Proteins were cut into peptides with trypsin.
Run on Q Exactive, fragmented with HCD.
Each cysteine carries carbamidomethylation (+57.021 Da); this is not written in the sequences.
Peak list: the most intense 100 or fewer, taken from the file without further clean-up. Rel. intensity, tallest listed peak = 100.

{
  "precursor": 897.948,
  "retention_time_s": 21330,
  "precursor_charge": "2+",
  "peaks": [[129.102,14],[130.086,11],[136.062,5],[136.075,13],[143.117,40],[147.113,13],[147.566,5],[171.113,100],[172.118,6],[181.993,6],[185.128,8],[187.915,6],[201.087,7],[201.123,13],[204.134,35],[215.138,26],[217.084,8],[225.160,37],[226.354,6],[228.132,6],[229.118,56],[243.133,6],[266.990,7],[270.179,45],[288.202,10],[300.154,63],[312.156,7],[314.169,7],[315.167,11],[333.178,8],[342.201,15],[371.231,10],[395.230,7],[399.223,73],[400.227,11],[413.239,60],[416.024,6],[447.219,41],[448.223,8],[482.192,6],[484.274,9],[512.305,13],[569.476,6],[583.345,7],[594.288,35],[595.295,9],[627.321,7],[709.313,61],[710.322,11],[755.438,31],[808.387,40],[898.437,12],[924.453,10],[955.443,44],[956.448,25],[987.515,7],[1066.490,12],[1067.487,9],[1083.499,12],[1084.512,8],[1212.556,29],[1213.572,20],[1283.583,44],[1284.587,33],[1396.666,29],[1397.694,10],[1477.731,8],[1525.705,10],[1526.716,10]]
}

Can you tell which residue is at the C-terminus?
Lysine, i.e. K.

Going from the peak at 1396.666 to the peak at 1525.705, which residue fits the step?
The step is 129.039; glutamate (E) has residue mass 129.043 and matches it.

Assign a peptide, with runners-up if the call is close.
VAVEIAEQFVDFNEGK
Match probability: 0.99
Lower-ranked matches: nothing close

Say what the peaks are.
b_2 (171.113), b_4 (399.223), internal AVE (300.154), y_6 (709.313), internal AVEI (413.239), internal VE (229.118), b_3 (270.179), y_11 (1283.583), y_8 (955.443), y_4 (447.219), a_2 (143.117), y_7 (808.387), y_2 (204.134), y_5 (594.288), y_11 isotope (1284.587), y_10 (1212.556), y_12 (1396.666), internal EI-CO (215.138), y_8 isotope (956.448), internal VEI (342.201), y_1-H2O (129.102), y_1 (147.113), b_5 (512.305), internal VE-CO (201.123), y_9 (1083.499), y_9-NH3 (1066.490), y_6 isotope (710.322), y_3-H2O (315.167), y_1-NH3 (130.086), b_4 isotope (400.227), y_13 isotope (1526.716), a_4 (371.231), y_13 (1525.705), y_5 isotope (595.295), y_9-NH3 isotope (1067.487), y_3 (333.178), internal IA (185.128), y_4 isotope (448.223), b_6 (583.345), internal EIA (314.169), internal AE (201.087), b_9 (987.515), internal EI (243.133), b_2 isotope (172.118)

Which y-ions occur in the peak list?
y1, y2, y3, y4, y5, y6, y7, y8, y9, y10, y11, y12 and y13.

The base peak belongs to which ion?
mz=171.113; ion=b_2; description=the first 2 residues (VA), charge 1+